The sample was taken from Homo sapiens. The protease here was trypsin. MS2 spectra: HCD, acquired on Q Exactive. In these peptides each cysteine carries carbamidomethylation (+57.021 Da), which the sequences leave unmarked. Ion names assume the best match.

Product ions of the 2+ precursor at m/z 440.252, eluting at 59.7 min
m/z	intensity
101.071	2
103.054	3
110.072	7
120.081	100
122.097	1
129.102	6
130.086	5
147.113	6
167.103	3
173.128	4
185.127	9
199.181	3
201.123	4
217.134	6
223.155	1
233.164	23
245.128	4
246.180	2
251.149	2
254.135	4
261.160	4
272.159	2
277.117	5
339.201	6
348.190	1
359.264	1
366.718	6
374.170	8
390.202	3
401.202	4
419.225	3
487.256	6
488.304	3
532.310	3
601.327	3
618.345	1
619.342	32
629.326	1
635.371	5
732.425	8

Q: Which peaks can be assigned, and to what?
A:
120.081,immonium F
129.102,y1-H2O
130.086,y1-NH3
147.113,y1
217.134,a2
245.128,b2
246.180,y2
277.117,internal FE
359.264,y3
366.718,y6++
374.170,internal PFE
390.202,internal FEL
487.256,internal PFEL
488.304,y4
618.345,y5-NH3
635.371,y5
732.425,y6

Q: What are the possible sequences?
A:
1. FPFELVK (probable, 90%)

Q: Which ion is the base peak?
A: Assignment for m/z 120.081: immonium F, i.e. the immonium ion of phenylalanine.

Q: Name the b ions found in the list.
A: b2.